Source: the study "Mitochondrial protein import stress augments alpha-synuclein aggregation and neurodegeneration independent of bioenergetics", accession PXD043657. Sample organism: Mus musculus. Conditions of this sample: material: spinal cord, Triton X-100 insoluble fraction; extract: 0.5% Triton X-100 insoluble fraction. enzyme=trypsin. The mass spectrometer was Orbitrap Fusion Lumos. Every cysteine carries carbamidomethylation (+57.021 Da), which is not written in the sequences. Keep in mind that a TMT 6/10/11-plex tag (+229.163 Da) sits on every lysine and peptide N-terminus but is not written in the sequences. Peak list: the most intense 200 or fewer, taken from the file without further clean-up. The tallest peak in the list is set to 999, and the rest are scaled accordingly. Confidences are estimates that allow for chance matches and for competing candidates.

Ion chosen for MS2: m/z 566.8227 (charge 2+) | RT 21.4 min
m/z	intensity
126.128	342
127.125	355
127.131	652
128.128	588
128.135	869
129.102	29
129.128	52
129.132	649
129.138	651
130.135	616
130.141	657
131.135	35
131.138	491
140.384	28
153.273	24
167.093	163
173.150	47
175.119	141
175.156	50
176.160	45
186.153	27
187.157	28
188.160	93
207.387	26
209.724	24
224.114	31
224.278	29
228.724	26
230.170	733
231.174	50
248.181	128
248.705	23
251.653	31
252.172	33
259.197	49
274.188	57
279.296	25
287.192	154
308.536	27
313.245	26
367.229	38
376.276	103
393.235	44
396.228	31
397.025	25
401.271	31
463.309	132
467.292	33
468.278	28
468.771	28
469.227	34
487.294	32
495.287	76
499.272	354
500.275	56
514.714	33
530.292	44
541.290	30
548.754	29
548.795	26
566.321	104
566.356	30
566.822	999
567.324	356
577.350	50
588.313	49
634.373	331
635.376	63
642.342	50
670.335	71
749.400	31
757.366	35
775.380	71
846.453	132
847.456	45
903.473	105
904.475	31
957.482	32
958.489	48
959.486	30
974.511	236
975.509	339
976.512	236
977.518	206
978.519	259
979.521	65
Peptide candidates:
1) GPDGNSK	almost certain, 99%
Calculated monoisotopic mass: 1131.6290 Da
Explained intensity: 73%
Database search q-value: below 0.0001
Taxon: Mus musculus
Residues the ladder does not order: none
Fragment matches:
126.128,reporter ion
127.125,reporter ion
127.131,reporter ion
128.128,reporter ion
128.135,reporter ion
129.128,reporter ion
129.132,reporter ion
129.138,reporter ion
130.135,reporter ion
130.141,reporter ion
131.135,reporter ion
131.138,reporter ion
230.170,intact tag
231.174,intact tag isotope
259.197,a1
287.192,b1
376.276,y1
463.309,y2
499.272,b3
500.275,b3 isotope
566.822,p^2
567.324,p^2 isotope
577.350,y3
634.373,y4
635.376,y4 isotope
642.342,a5
670.335,b5
749.400,y5
757.366,b6
846.453,y6
847.456,y6 isotope